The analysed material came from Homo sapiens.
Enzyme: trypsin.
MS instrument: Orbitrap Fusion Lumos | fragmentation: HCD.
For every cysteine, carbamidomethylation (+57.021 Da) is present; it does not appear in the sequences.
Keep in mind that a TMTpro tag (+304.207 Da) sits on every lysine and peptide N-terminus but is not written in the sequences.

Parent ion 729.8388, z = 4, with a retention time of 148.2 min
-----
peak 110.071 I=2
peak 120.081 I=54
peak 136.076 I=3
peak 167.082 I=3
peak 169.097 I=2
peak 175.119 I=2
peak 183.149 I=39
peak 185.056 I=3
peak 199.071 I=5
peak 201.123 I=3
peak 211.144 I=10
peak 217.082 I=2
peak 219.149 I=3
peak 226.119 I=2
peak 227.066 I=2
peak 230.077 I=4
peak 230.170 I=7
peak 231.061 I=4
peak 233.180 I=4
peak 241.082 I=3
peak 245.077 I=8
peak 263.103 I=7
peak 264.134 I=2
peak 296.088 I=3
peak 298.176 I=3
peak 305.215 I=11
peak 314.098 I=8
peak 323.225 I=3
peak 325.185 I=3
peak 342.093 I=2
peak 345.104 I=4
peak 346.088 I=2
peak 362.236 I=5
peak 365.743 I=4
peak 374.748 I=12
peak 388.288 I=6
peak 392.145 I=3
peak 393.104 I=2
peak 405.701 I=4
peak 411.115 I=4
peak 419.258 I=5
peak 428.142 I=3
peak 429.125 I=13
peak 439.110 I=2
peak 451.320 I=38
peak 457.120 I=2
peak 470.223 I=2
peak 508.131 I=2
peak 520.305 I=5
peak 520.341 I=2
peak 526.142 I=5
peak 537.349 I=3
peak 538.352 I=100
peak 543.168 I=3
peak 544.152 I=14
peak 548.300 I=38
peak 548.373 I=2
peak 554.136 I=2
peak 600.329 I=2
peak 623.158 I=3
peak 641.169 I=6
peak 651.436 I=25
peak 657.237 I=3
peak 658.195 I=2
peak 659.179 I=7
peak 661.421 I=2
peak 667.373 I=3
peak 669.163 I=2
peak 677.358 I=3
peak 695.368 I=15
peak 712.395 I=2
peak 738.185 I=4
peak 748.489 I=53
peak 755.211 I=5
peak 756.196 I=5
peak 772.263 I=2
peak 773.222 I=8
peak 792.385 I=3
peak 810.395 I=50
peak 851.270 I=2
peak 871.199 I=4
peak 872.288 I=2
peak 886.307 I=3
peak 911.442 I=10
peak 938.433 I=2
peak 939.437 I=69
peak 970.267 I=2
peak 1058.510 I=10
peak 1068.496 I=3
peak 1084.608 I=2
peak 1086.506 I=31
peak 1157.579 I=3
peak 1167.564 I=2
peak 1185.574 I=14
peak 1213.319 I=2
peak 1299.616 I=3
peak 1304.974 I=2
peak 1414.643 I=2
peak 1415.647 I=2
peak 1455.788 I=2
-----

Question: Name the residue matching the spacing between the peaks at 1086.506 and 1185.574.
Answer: For a gap of 99.068, the match is valine (V), with residue mass 99.068.

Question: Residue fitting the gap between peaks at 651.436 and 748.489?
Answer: The residue mass of proline (P) is 97.053, which matches the gap of 97.053.

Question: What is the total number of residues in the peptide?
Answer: 20 residues in total.

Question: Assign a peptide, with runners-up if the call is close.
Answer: GGEFDEFVNDDT(ph)DDDLPISK, high

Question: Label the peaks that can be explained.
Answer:
| m/z | ion |
|---|---|
| 120.081 | immonium F |
| 183.149 | int LP-CO |
| 201.123 | int IS |
| 211.144 | int LP |
| 217.082 | int DE-CO |
| 227.066 | int DE-H2O |
| 230.077 | int ND |
| 231.061 | int DD |
| 245.077 | int DE |
| 263.103 | int FD |
| 298.176 | int PIS |
| 305.215 | cleaved tag |
| 345.104 | int NDD |
| 346.088 | int DDD |
| 362.236 | b1 |
| 365.743 | y4-H2O^2 |
| 374.748 | y4^2 |
| 392.145 | int EFD |
| 419.258 | b2 |
| 451.320 | y1 |
| 520.305 | a3 |
| 520.341 | y2-H2O |
| 538.352 | y2 |
| 548.300 | b3 |
| 651.436 | y3 |
| 667.373 | a4 |
| 677.358 | b4-H2O |
| 695.368 | b4 |
| 748.489 | y4 |
| 792.385 | b5-H2O |
| 810.395 | b5 |
| 911.442 | a6 |
| 939.437 | b6 |
| 1058.510 | a7 |
| 1068.496 | b7-H2O |
| 1086.506 | b7 |
| 1157.579 | a8 |
| 1167.564 | b8-H2O |
| 1185.574 | b8 |
| 1299.616 | b9 |
| 1414.643 | b10 |
| 1415.647 | b10 isotope |

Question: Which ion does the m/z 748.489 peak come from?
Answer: At m/z 748.489: y4, corresponding to the last 4 residues (PISK), charge 1+.

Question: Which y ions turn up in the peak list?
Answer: y1, y2, y3 and y4.

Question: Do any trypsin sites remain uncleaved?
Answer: None.

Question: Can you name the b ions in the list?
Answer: b1, b2, b3, b4, b5, b6, b7, b8, b9 and b10.